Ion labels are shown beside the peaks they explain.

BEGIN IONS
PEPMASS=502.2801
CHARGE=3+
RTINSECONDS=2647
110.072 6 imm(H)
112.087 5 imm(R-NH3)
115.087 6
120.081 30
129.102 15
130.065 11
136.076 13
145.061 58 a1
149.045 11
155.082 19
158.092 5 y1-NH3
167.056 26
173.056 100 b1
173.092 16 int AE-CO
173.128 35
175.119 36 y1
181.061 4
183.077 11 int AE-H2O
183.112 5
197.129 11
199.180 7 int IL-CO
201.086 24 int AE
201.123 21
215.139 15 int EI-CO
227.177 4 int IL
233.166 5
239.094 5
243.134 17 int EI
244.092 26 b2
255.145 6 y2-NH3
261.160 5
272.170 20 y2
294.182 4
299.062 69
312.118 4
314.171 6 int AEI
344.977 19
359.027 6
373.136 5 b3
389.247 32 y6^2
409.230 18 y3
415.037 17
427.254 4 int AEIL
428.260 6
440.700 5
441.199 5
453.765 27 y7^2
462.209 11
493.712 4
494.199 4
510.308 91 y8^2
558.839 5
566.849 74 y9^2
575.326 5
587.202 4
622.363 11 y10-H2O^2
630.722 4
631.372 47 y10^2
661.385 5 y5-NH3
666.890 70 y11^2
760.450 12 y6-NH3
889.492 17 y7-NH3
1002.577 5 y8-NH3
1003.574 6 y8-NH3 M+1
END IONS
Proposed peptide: [Carbamyl]-EAEILEVLRHPR
ID confidence: very high
Mods: carbamylation on the N-terminus
Chemical formula: C65H109N21O20
Calculated monoisotopic mass: 1503.8158 Da
Precursor mass error: +1.8 ppm
Source protein: Oxygen-dependent coproporphyrinogen-III oxidase, mitochondrial (CPOX, P36551)
Location: 439-450

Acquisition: organism=Homo sapiens. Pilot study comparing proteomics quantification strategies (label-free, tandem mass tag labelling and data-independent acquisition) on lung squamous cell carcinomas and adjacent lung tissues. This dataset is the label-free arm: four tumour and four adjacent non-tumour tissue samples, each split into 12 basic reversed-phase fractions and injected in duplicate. Experimental condition: material: lung tissue; clinical group: lung squamous cell carcinoma tumor; method: label-free LC-MS/MS, Q Exactive, basic reversed-phase fractionation; fraction: bRPLC fraction 08. The digesting enzyme was trypsin. The peptide ions were fragmented by HCD.